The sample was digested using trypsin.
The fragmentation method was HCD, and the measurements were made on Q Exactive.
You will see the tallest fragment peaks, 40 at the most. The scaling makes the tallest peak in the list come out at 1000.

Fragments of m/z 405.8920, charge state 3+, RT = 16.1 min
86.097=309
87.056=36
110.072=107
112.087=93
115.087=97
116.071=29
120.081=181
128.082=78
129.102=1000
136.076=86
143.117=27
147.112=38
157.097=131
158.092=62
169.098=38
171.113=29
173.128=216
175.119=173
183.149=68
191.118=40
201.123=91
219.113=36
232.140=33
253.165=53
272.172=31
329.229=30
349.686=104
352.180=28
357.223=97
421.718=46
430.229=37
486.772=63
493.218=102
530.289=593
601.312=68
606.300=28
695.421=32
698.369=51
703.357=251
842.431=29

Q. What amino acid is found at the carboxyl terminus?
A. Arginine, i.e. R.

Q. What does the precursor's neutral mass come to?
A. The m/z less the proton mass (1.00728), all multiplied by 3, is 1214.654 Da.

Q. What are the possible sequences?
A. GVSLRPIGASCR - very strong, 99%

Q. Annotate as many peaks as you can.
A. 86.10 = L/I immonium, 112.09 = R-NH3 immonium, 129.10 = a(2), 143.12 = int. IG-CO, 157.10 = b(2), 158.09 = y(1)-NH3, 171.11 = int. IG, 173.13 = int. SL-CO, 175.12 = y(1), 201.12 = int. SL, 352.18 = y(7)²⁺, 357.22 = int. SLR, 421.72 = y(8)-NH3²⁺, 430.23 = y(8)²⁺, 486.77 = y(9)²⁺, 493.22 = y(5), 530.29 = y(10)²⁺, 606.30 = y(6), 703.36 = y(7), 842.43 = y(8)-NH3

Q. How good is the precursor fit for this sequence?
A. From the calculated m/z, 405.8924, an error of -1.0 ppm follows.

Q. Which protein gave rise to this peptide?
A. Liver-expressed antimicrobial peptide 2 (LEAP2, Q969E1), residues 44 to 55.

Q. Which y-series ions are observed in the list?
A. y1, y5, y6, y7, y8, y9 and y10.

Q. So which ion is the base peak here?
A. The peak at m/z 129.102 is a(2): the first 2 residues (GV), charge 1+, minus CO.